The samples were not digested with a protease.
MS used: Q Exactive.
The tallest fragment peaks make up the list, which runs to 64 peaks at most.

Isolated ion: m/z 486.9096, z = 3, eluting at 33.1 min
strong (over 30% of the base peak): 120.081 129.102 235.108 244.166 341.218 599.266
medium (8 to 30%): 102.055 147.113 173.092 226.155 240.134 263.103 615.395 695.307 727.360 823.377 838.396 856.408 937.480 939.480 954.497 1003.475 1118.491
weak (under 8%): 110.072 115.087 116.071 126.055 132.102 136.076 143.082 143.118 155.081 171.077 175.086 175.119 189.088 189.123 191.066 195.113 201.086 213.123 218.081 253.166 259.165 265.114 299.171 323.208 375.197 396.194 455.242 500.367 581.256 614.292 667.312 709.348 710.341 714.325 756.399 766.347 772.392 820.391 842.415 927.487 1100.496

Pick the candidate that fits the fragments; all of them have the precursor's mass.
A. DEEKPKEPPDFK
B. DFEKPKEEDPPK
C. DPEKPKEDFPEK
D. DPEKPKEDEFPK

B = DFEKPKEEDPPK.

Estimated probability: 0.99
Peaks accounted for: 147.113 is y1; 244.166 is y2; 341.218 is y3; 714.325 is y6; 939.480 is y8; 263.103 is b2; 1003.475 is b8; 1118.491 is b9; 129.102 is y1-H2O; 226.155 is y2-H2O; 323.208 is y3-H2O; 1100.496 is b9-H2O; 235.108 is a2; 195.113 is PP internal; 599.266 is PKEED internal; 102.055 is imm(E); 120.081 is imm(F)